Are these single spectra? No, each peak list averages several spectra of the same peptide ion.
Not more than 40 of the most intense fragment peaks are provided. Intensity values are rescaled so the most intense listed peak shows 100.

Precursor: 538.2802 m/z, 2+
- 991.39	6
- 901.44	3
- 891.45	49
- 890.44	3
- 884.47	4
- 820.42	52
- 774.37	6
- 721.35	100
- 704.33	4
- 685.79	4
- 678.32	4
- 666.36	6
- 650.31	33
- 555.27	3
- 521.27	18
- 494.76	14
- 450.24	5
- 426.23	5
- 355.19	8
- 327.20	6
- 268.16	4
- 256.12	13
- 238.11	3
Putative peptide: SPAVAEAFQR 0.99
Modifications: none; Elemental formula: C47H74N14O15; Monoisotopic mass: 1074.5458 Da; Backbone bonds with an ion: 7 of 9
Annotation: 238.11 -> b3-H2O, 256.12 -> b3, 268.16 -> int(PAV), 327.20 -> a4, 355.19 -> b4, 426.23 -> b5, 450.24 -> y3, 494.76 -> y9++, 521.27 -> y4, 555.27 -> b6, 650.31 -> y5, 704.33 -> y6-NH3, 721.35 -> y6, 820.42 -> y7, 891.45 -> y8

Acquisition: Sample: Zea mays. The experiment used CID for fragmentation.